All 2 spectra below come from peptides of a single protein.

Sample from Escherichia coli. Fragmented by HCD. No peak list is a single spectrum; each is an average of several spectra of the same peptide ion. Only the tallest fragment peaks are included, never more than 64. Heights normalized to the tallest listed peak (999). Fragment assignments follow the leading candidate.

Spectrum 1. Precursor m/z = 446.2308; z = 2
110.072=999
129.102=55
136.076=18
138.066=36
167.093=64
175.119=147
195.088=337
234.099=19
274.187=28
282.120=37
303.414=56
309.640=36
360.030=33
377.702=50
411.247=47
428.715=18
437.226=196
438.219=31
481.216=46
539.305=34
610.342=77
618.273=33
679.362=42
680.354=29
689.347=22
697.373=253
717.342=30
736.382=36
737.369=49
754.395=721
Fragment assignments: 175.119 -> y1+, 274.187 -> y2+, 411.247 -> y3+, 539.305 -> y4+, 610.342 -> y5+, 697.373 -> y6+, 754.395 -> y7+, 377.702 -> y7++, 195.088 -> b2+, 282.120 -> b3+, 481.216 -> b5+, 618.273 -> b6+, 309.640 -> b6++, 717.342 -> b7+, 679.362 -> y6-H2O+, 680.354 -> y6-NH3+, 736.382 -> y7-H2O+, 737.369 -> y7-NH3+, 167.093 -> a2+, 689.347 -> a7+, 437.226 -> parent-H2O++, 110.072 -> immonium H
Proposed peptides:
1) HGSAQHVR, probability 0.99

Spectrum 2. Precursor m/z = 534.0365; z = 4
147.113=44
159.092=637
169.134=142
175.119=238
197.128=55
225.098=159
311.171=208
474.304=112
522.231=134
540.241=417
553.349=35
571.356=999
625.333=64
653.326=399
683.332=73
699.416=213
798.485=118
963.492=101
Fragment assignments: 175.119 -> y1+, 474.304 -> y4+, 571.356 -> y5+, 699.416 -> y6+, 798.485 -> y7+, 225.098 -> b2+, 540.241 -> b5+, 653.326 -> b6+, 963.492 -> b9+, 553.349 -> y5-H2O+, 522.231 -> b5-H2O+, 625.333 -> a6+, 169.134 -> int PV-CO, 197.128 -> int PV, 311.171 -> int PVN, 683.332 -> int PVNWW, 159.092 -> immonium W
Proposed peptides:
1) HSVSELPVNWWVQPSVIR, probability 0.99

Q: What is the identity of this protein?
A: Antigen 43 (flu, P39180).

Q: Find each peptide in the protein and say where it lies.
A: HGSAQHVR (912-919), HSVSELPVNWWVQPSVIR (948-965).

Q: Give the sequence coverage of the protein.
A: Coverage = 26/1039 residues = 3%.